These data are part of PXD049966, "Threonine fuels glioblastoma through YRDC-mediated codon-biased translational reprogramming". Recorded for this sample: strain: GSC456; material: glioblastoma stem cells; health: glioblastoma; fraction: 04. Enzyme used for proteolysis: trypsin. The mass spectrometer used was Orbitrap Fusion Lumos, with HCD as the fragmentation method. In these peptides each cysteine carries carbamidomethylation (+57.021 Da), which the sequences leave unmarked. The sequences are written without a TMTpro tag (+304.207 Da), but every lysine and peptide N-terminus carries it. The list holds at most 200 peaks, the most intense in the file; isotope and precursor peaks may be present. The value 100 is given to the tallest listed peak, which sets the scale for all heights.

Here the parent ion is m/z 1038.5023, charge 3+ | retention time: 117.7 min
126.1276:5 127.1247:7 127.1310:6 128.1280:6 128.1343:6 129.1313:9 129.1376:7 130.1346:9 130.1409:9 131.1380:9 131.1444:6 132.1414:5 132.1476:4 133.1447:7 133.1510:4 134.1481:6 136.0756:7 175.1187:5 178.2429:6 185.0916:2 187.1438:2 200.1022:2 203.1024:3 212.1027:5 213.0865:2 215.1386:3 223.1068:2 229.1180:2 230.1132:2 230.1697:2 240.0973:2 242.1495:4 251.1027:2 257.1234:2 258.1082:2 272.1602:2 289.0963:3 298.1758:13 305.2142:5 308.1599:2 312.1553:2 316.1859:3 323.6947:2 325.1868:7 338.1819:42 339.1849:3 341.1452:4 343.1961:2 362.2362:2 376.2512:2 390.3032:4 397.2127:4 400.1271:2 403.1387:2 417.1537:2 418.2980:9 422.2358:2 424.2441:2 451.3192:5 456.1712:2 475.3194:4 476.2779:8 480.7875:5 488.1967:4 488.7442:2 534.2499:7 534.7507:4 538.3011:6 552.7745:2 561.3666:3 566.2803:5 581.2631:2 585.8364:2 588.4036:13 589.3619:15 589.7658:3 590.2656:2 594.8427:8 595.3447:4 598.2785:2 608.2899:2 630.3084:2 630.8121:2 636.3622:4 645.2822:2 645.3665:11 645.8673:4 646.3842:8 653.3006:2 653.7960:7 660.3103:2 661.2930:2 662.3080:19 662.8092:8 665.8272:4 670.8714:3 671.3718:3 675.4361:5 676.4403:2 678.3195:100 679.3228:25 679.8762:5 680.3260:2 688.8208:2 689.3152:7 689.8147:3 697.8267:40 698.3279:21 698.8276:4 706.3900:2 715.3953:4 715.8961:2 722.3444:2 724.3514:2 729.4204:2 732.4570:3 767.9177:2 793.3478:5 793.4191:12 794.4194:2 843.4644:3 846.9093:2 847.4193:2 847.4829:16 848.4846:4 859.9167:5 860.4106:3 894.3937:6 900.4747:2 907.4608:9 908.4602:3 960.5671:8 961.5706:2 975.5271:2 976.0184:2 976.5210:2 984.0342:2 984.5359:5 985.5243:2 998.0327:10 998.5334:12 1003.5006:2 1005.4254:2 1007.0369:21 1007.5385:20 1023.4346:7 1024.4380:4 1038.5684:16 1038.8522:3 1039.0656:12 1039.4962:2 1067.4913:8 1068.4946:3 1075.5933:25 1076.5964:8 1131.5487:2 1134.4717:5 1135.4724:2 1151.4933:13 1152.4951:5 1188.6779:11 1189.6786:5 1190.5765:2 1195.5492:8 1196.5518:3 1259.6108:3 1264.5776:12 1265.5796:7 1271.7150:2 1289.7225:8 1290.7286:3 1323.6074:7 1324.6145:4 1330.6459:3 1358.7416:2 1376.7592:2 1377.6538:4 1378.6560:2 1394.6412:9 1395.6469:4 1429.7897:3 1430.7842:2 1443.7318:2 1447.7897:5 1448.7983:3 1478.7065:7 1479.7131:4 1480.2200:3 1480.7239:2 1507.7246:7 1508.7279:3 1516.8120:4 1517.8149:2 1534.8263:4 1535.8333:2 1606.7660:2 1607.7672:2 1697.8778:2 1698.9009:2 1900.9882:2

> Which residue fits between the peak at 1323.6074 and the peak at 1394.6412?
The residue mass of alanine (A) is 71.0371, which matches the gap of 71.0338.

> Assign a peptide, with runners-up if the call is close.
1. GNLGM(ox)NCQQALQTLIQETDPGADYR, 99%

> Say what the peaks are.
tag reporter 126.1276
tag reporter 127.1247
tag reporter 127.1310
tag reporter 128.1280
tag reporter 128.1343
tag reporter 129.1313
tag reporter 129.1376
tag reporter 130.1346
tag reporter 130.1409
tag reporter 131.1380
tag reporter 131.1444
tag reporter 132.1414
tag reporter 132.1476
tag reporter 133.1447
tag reporter 133.1510
tag reporter 134.1481
imm Y 136.0756
y1 175.1187
internal DP-CO 185.0916
internal TL-CO 187.1438
internal QA 200.1022
internal QT-H2O 212.1027
internal DP 213.0865
internal TL 215.1386
internal QT 230.1132
internal QE-H2O 240.0973
internal LQ 242.1495
internal QQ 257.1234
internal QE 258.1082
internal CQ 289.0963
whole tag 305.2142
internal LQT-H2O 325.1868
y2 338.1819
y2 M+1 339.1849
internal DPGA 341.1452
internal LQT 343.1961
b1 362.2362
internal NCQ 403.1387
internal CQQ 417.1537
b2 476.2779
a3 561.3666
y5 581.2631
b3 589.3619
b4 646.3842
y6-H2O 660.3103
y6-NH3 661.2930
y6 678.3195
y6 M+1 679.3228
y6 M+2 680.3260
b5-CH4SO 729.4204
y7 793.3478
b5 793.4191
b5 M+1 794.4194
b6-CH4SO 843.4644
y8 894.3937
b6 907.4608
b6 M+1 908.4602
y9-H2O 1005.4254
y9 1023.4346
y9 M+1 1024.4380
a7 1039.4962
b7 1067.4913
b7 M+1 1068.4946
b8-CH4SO 1131.5487
y10-NH3 1134.4717
y10-NH3 M+1 1135.4724
y10 1151.4933
y10 M+1 1152.4951
b8 1195.5492
b8 M+1 1196.5518
b9-CH4SO 1259.6108
y11 1264.5776
y11 M+1 1265.5796
b9 1323.6074
b9 M+1 1324.6145
b10-CH4SO 1330.6459
y12 1377.6538
y12 M+1 1378.6560
b10 1394.6412
b10 M+1 1395.6469
b11-CH4SO 1443.7318
y13 1478.7065
y13 M+1 1479.7131
y13 M+2 1480.7239
b11 1507.7246
b11 M+1 1508.7279
y14 1606.7660
y14 M+1 1607.7672

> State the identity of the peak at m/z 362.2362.
It is b1 at m/z 362.2362: the first residue (G), charge 1+.

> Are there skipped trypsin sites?
Zero.